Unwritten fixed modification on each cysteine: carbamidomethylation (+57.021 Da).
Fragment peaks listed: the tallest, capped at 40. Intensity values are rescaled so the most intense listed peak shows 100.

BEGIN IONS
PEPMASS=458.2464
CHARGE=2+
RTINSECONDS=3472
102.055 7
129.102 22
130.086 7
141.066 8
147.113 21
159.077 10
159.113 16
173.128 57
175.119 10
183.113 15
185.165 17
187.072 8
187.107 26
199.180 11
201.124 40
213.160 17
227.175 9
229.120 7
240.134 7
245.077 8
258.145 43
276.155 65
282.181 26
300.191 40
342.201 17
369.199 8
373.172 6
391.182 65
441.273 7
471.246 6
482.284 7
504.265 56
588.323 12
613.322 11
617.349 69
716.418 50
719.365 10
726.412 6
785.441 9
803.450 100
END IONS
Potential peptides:
* VPMQVWR - moderate
Precursor neutral mass: 914.478 Da
Peak identities:
175.119 → y1
588.323 → y4
719.365 → y5
Likely co-fragmented peptide: ISVLIDEK, charge 2, m/z 458.77; its peaks: y1 147.113, b2 201.124, y2 276.155, b3 300.191, y3 391.182, y4 504.265, y5 617.349, y6 716.418, y7 803.450

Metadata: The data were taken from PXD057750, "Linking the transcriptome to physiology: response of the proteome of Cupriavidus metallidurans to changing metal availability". This sample is of Cupriavidus metallidurans CH34 origin. Sample conditions: medium: Tris-buffered mineral salt medium with sodium gluconate. Digest: trypsin. Instrument: Orbitrap Exploris 480; fragmentation: HCD.